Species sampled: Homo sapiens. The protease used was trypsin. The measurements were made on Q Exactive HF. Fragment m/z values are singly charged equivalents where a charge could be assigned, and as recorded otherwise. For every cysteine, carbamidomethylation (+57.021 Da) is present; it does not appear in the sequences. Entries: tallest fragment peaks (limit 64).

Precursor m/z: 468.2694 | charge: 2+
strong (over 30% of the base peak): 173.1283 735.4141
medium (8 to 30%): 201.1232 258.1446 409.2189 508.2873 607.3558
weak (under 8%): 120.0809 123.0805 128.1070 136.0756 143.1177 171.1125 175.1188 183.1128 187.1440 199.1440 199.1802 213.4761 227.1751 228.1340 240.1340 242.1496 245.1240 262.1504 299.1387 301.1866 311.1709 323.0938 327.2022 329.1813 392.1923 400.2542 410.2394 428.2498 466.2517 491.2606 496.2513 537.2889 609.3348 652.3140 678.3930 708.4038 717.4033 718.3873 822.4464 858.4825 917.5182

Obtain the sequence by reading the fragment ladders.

Precursor m/z 468.2694 at 2+ works out to 934.524 Da neutral mass.

y ladder (C-terminus first), start = water + proton (19.018):
y1 175.1188: +156.1010 = R
y2 262.1504: +87.0316 = S
y3 409.2189: +147.0685 = F
y4 508.2873: +99.0684 = V
y5 607.3558: +99.0685 = V
y6 678.3930: +71.0372 = A
y7 735.4141: +57.0211 = G
Delta (MH+ - last y): 200.12 = possibly L/I + S, or T + V (order not shown)

b series, N-terminal residue first, counted from a proton (1.007):
b2 201.1232: +200.1159 = possibly L/I + S, or T + V (order not shown)
b3 258.1446: +57.0214 = G
b4 329.1813: +71.0367 = A
b5 428.2498: +99.0685 = V

Combined: [gap 200.1159]GAVVFSR. These steps give only the mass of each gap.

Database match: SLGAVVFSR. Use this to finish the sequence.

SL weighs 200.116, for the gap of 200.1159.
Peptide mass: 934.524 Da (calculated).

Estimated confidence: firm
Marked peaks:
- immonium F, 120.0809
- LG-CO internal, 143.1177
- LG internal, 171.1125
- a2+, 173.1283
- y1+, 175.1188
- b2-H2O+, 183.1128
- VV internal, 199.1440
- b2+, 201.1232
- GAV internal, 228.1340
- b3-H2O+, 240.1340
- LGA internal, 242.1496
- y2-NH3+, 245.1240
- b3+, 258.1446
- y2+, 262.1504
- a4+, 301.1866
- b4-H2O+, 311.1709
- GAVV internal, 327.2022
- b4+, 329.1813
- y3-NH3+, 392.1923
- a5+, 400.2542
- y3+, 409.2189
- b5-H2O+, 410.2394
- b5+, 428.2498
- y4-NH3+, 491.2606
- y4+, 508.2873
- y5+, 607.3558
- y6+, 678.3930
- y7-H2O+, 717.4033
- y7-NH3+, 718.3873
- y7+, 735.4141